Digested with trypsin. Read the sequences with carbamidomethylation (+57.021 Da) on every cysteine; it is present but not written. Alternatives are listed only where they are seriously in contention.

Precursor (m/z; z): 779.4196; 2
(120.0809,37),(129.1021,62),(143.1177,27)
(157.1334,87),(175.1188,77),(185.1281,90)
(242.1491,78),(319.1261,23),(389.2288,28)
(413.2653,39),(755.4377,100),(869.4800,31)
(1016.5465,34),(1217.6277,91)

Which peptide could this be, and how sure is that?
1) AIGVSNFNPLQIER (confidence 99%)

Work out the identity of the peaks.
755.4377	y6+
1217.6277	y10+
185.1281	b2+
157.1334	a2+
242.1491	b3+
175.1188	y1+
120.0809	immonium F
1016.5465	y8+
869.4800	y7+

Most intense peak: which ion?
The peak at m/z 755.4377 is the ion y6+, which here means the last 6 residues (PLQIER), charge 1+.